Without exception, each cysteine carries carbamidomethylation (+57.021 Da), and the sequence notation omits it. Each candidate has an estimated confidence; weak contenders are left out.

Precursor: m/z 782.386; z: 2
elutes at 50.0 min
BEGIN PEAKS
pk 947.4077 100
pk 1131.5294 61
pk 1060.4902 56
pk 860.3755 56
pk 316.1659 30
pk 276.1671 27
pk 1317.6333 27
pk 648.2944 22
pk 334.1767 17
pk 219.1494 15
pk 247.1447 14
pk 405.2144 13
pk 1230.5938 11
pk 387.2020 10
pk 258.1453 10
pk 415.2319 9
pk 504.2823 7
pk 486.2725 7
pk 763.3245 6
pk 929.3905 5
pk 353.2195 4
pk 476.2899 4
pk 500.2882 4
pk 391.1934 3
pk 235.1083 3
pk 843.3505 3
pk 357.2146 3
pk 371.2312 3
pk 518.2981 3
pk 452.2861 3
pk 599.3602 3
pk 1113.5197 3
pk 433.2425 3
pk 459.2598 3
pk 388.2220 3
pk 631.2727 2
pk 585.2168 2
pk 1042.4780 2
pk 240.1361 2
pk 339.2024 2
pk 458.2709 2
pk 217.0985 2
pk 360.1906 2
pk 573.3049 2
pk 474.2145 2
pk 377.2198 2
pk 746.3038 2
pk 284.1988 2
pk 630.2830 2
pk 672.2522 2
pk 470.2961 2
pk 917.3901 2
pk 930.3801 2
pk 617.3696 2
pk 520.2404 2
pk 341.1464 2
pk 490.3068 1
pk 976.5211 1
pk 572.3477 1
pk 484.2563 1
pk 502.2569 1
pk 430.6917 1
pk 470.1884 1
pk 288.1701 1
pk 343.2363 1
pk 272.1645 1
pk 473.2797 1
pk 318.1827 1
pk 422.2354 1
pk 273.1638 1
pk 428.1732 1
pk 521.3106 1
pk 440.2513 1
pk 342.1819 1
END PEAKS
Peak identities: 276.1671 is y2 +TR, 391.1934 is y3 +D, 520.2404 is y4 +E, 648.2944 is y5 +Q, 763.3245 is y6 +D, 860.3755 is y7 +P, 430.6917 is y7^2, 947.4077 is y8 +S, 474.2145 is y8^2, 1060.4902 is y9 +I, 1131.5294 is y10 +A, 1230.5938 is y11 +V, 1317.6333 is y12 +S, 247.1447 is b2 +VF, 334.1767 is b3 +S, 433.2425 is b4 +V, 504.2823 is b5 +A, 617.3696 is b6 +I, 630.2830 is y5-H2O, 631.2727 is y5-NH3, 746.3038 is y6-NH3, 843.3505 is y7-NH3, 929.3905 is y8-H2O, 930.3801 is y8-NH3, 1042.4780 is y9-H2O, 1113.5197 is y10-H2O, 316.1659 is b3-H2O, 415.2319 is b4-H2O, 486.2725 is b5-H2O, 599.3602 is b6-H2O, 219.1494 is a2, 476.2899 is a5, 217.0985 is int. FS-H2O, 235.1083 is int. FS, 240.1361 is int. SVA-H2O, 258.1453 is int. SVA, 284.1988 is int. VAI, 341.1464 is int. PDQ, 371.2312 is int. SVAI, 405.2144 is int. FSVA, 470.1884 is int. PDQE, 585.2168 is int. PDQED
Call: VFSVAISPDQEDTR
How sure: 99%
PTMs: none | Monoisotopic mass: 1562.7577 Da | Share of listed intensity explained: 89% | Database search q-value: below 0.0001 | Observed mass: 1562.757 Da | Order not shown by the fragments: V1-F2, T13-R14

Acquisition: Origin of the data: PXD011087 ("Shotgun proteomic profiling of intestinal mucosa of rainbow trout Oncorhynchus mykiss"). Biological source: Oncorhynchus mykiss. Sample details: material: posterior intestinal mucosa; treatment: mock exposure (sterile tryptic soya broth); time: 3 days post exposure; extract: FASP tryptic digest. Enzyme: trypsin. Instrument used: TripleTOF 5600.